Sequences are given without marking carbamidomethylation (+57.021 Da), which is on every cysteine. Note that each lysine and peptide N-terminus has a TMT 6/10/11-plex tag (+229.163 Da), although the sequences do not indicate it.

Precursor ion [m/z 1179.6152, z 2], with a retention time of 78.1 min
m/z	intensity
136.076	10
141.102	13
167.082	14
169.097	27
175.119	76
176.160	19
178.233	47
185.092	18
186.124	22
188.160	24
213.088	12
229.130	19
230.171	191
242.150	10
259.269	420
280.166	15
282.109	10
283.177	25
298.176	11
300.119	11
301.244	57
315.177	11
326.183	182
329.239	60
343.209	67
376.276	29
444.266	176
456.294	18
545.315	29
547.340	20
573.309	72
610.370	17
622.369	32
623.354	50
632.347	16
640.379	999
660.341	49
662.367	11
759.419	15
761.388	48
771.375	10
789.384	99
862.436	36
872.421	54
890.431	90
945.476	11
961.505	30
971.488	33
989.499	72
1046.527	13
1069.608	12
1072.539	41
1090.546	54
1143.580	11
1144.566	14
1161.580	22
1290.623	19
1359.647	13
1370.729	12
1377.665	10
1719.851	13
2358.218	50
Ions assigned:
175.12  y1 +R
343.21  y3 +PA
456.29  y4 +L
640.38  y6 +PS
329.24  b1 +V
444.27  b2 +D
573.31  b3 +E
660.34  b4 +S
789.38  b5 +E
890.43  b6 +T
989.50  b7 +V
1090.55  b8 +T
1161.58  b9 +A
1290.62  b10 +E
1377.67  b11 +S
229.13  y2-NH3
326.18  y3-NH3
622.37  y6-H2O
623.35  y6-NH3
771.38  b5-H2O
872.42  b6-H2O
971.49  b7-H2O
1072.54  b8-H2O
1143.58  b9-H2O
1359.65  b11-H2O
301.24  a1
545.32  a3
632.35  a4
761.39  a5
862.44  a6
961.51  a7
2358.22  precursor
141.10  int PA-CO
167.08  int PS-H2O
169.10  int PA
185.09  int PS
213.09  int DP
280.17  int PSL-H2O
282.11  int DPS-H2O
298.18  int PSL
300.12  int DPS
230.17  whole tag
Proposed sequence: VDESETVTAESILDPSLPAR [tentative] or VDESETVTAESLLDPSLPAR [tentative]

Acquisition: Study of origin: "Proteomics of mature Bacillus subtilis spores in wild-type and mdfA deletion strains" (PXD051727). Species of origin: Bacillus subtilis PY79. Protease for the digest: trypsin. The mass spectrometer was Orbitrap Fusion.